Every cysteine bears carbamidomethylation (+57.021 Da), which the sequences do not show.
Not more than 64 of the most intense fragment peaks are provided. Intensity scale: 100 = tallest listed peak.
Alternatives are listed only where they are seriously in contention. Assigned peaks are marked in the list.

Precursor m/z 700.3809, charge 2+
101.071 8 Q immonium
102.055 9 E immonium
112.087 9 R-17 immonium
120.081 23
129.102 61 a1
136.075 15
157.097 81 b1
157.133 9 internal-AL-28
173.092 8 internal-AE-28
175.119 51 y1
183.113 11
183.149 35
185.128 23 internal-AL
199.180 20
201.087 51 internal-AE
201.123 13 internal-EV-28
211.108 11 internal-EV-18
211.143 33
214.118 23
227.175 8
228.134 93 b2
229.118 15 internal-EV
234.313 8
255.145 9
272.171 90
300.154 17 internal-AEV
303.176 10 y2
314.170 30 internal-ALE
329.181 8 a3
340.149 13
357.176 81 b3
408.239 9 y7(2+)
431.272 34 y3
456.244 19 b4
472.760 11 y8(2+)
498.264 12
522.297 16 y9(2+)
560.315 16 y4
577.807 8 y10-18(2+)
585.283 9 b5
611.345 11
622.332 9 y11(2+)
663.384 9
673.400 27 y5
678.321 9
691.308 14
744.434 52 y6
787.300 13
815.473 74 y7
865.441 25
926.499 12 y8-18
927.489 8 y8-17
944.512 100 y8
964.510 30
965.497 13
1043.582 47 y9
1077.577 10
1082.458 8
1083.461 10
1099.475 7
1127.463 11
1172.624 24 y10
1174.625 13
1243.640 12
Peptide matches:
* (+43.01)-LAEVEAALEKQR, 99%
Monoisotopic mass: 1398.7467 Da | Bond coverage: 11 of 11 | Source protein: Plectin (PLEC, Q15149) | Position in protein: 1499-1510 | Organism: Homo sapiens | Neutral mass: 1398.747 Da

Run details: The sample was sourced from Homo sapiens. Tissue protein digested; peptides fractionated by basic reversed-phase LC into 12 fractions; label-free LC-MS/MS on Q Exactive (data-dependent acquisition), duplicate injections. Sample details: material: lung tissue; clinical group: lung squamous cell carcinoma tumor; method: label-free LC-MS/MS, Q Exactive, basic reversed-phase fractionation; fraction: bRPLC fraction 12. For digestion, trypsin was used. Acquired with HCD fragmentation.